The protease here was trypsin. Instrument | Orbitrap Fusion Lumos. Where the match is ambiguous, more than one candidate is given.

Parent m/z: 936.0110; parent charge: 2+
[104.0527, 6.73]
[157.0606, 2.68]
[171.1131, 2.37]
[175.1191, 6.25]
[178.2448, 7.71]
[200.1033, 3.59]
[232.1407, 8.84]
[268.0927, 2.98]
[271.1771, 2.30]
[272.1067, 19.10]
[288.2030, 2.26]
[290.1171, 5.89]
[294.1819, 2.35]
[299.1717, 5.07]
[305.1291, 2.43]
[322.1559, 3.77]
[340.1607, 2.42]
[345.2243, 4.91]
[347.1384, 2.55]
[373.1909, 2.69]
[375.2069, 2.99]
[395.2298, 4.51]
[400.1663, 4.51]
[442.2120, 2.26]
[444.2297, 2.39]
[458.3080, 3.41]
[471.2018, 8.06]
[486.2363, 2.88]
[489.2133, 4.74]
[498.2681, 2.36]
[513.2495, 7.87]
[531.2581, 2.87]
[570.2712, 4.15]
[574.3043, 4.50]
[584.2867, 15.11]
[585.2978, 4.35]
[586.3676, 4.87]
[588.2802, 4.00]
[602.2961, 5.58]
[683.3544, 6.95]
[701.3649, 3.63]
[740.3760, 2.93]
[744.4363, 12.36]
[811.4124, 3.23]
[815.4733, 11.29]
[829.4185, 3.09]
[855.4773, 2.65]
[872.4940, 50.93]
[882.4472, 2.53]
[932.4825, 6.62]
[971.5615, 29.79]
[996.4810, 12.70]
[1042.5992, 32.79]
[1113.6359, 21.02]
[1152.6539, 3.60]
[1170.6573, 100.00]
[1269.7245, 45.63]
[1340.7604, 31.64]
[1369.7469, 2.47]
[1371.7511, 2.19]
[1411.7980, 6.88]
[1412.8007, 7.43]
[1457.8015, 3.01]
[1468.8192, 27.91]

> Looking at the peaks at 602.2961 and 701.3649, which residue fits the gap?
The step is 99.0688; valine (V) has residue mass 99.0684 and matches it.

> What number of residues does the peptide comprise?
Number of residues: 22.

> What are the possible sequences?
GTMIGAAVGAAVGAGTGALIGR [99%]

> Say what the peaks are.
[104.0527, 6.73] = imm. M
[157.0606, 2.68] = unknown
[171.1131, 2.37] = int(IG)
[175.1191, 6.25] = y1
[178.2448, 7.71] = unknown
[200.1033, 3.59] = int(GAA)
[232.1407, 8.84] = y2
[268.0927, 2.98] = unknown
[271.1771, 2.30] = unknown
[272.1067, 19.10] = b3-H2O
[288.2030, 2.26] = unknown
[290.1171, 5.89] = b3
[294.1819, 2.35] = unknown
[299.1717, 5.07] = int(GAAV)
[305.1291, 2.43] = unknown
[322.1559, 3.77] = unknown
[340.1607, 2.42] = unknown
[345.2243, 4.91] = y3
[347.1384, 2.55] = unknown
[373.1909, 2.69] = int(MIGA)
[375.2069, 2.99] = unknown
[395.2298, 4.51] = unknown
[400.1663, 4.51] = unknown
[442.2120, 2.26] = b5-H2O
[444.2297, 2.39] = unknown
[458.3080, 3.41] = y4
[471.2018, 8.06] = unknown
[486.2363, 2.88] = unknown
[489.2133, 4.74] = unknown
[498.2681, 2.36] = unknown
[513.2495, 7.87] = b6-H2O
[531.2581, 2.87] = b6
[570.2712, 4.15] = unknown
[574.3043, 4.50] = a7
[584.2867, 15.11] = b7-H2O
[585.2978, 4.35] = unknown
[586.3676, 4.87] = y6
[588.2802, 4.00] = unknown
[602.2961, 5.58] = b7
[683.3544, 6.95] = b8-H2O
[701.3649, 3.63] = b8
[740.3760, 2.93] = b9-H2O
[744.4363, 12.36] = y8
[811.4124, 3.23] = b10-H2O
[815.4733, 11.29] = y9
[829.4185, 3.09] = b10
[855.4773, 2.65] = unknown
[872.4940, 50.93] = y10
[882.4472, 2.53] = b11-H2O
[932.4825, 6.62] = unknown
[971.5615, 29.79] = y11
[996.4810, 12.70] = unknown
[1042.5992, 32.79] = y12
[1113.6359, 21.02] = y13
[1152.6539, 3.60] = y14-H2O
[1170.6573, 100.00] = y14
[1269.7245, 45.63] = y15
[1340.7604, 31.64] = y16
[1369.7469, 2.47] = unknown
[1371.7511, 2.19] = unknown
[1411.7980, 6.88] = y17
[1412.8007, 7.43] = y17 iso1
[1457.8015, 3.01] = unknown
[1468.8192, 27.91] = y18